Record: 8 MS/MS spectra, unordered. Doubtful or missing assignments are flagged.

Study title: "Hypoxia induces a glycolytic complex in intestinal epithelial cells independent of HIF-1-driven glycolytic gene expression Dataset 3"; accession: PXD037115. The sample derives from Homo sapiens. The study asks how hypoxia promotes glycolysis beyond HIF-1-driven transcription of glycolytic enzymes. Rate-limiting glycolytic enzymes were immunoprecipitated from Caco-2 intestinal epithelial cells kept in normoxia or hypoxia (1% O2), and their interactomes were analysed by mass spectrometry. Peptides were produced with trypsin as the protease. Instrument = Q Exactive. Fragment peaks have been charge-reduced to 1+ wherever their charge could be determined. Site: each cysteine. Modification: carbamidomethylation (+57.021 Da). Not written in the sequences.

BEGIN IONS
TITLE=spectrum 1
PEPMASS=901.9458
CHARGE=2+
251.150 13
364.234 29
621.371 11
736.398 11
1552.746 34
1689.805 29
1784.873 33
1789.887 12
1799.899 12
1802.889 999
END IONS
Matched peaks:
m/z 1552.746: y12
m/z 1689.805: y13
m/z 251.150: b2
m/z 364.234: b3
m/z 621.371: b5
m/z 736.398: b6
m/z 1802.889: prec
Hits: {"LHLKEDQTEYLEER": "90%"}

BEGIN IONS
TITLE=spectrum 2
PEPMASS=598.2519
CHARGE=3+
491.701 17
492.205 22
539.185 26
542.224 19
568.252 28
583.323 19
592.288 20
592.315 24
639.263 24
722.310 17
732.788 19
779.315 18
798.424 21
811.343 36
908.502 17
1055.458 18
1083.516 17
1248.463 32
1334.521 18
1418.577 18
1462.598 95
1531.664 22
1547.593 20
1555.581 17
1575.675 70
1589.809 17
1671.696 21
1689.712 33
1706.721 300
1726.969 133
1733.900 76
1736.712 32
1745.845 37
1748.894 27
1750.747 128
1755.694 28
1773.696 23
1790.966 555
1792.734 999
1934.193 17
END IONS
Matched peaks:
m/z 639.263: y5
m/z 811.343: y7
m/z 1248.463: y12
m/z 1462.598: y14
m/z 1575.675: y15
m/z 1792.734: prec
Hits: {"GCITIIGGGDTATCCAK plus a potassium ion in place of a proton (+37.956 Da), site not determined": "40%"}

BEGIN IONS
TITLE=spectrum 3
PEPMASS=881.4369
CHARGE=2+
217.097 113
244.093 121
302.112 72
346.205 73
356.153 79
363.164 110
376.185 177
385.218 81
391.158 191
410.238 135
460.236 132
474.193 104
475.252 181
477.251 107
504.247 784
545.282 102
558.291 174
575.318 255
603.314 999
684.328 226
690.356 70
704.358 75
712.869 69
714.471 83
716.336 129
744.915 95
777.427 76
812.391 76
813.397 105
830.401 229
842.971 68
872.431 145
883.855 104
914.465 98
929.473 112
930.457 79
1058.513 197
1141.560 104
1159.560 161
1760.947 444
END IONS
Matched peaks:
m/z 830.401: y9
m/z 929.473: y10
m/z 1058.513: y11
m/z 1159.560: y12
m/z 244.093: b3
m/z 391.158: b4
m/z 504.247: b5
m/z 603.314: b6
m/z 704.358: b7
m/z 684.328: y8-NH3
m/z 812.391: y9-H2O
m/z 914.465: b9-H2O
m/z 363.164: a4
m/z 575.318: a6
m/z 872.431: prec-H2O^2
m/z 376.185: internal DFL
m/z 475.252: internal DFLV
Hits: {"GADFLVTEVENGGSLGS[-18.0106]K": "15%", "GADFLVTEVENGGS[-18.0106]LGSK": "15%"}

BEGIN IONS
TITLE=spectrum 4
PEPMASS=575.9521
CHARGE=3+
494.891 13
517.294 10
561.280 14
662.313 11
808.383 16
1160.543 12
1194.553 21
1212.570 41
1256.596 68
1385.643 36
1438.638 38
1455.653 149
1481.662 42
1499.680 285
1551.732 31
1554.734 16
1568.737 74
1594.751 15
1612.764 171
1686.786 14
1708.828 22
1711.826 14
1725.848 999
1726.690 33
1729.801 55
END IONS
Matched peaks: nothing assigned
Hits: none found

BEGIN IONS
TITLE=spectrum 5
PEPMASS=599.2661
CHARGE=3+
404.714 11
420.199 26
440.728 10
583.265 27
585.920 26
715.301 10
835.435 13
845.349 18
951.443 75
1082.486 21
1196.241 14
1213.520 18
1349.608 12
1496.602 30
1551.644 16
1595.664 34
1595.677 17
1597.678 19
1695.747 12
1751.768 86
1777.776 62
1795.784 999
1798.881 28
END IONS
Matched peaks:
m/z 420.199: y4
m/z 583.265: y5
m/z 845.349: y7
m/z 1496.602: y13
m/z 1595.664: y14
m/z 951.443: b9
m/z 1082.486: b10
m/z 1213.520: b11
m/z 1795.784: prec
Hits: {"TVVGQITVDMMYGGMR + a calcium ion in place of two protons (+37.947 Da) (site open)": "40%"}

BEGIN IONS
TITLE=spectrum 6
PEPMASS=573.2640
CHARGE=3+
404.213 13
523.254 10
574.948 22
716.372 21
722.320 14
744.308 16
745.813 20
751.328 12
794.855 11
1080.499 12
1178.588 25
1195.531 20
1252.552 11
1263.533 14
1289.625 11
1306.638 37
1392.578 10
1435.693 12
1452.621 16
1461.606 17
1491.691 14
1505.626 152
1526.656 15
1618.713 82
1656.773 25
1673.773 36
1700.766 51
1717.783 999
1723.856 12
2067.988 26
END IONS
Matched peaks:
m/z 523.254: y5
m/z 1263.533: y11
m/z 1505.626: y13
m/z 1618.713: y14
m/z 1080.499: b9
m/z 1195.531: b10
m/z 1252.552: b11
m/z 744.308: y13-H2O^2
m/z 1452.621: b13-H2O
m/z 1717.783: prec
Hits: {"VINQILTEMDGMSTK with a calcium ion in place of two protons (+37.947 Da) (unlocalised)": "40%"}

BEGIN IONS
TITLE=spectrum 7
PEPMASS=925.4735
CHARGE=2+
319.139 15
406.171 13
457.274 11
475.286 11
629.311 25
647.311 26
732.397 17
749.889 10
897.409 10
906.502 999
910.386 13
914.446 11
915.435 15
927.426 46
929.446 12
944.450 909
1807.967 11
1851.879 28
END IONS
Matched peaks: nothing assigned
Hits: no peptide assigned

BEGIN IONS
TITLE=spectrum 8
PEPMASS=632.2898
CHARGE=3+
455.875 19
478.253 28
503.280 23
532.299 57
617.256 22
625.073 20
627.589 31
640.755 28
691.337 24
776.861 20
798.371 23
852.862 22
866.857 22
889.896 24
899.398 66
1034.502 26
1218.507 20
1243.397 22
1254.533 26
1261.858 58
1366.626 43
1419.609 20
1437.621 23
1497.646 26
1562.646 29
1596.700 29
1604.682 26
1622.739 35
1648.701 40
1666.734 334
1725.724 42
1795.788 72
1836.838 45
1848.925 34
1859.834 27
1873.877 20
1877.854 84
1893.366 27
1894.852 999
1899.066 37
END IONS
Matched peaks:
m/z 478.253: y4
m/z 798.371: y14^2
m/z 1666.734: y15
m/z 1795.788: y16
m/z 1648.701: y15-H2O
m/z 889.896: y16-NH3^2
m/z 1894.852: prec
Hits: {"VEAVNMAEGIIHDTETK with a calcium ion in place of two protons (+37.947 Da) (unlocalised)": "30%"}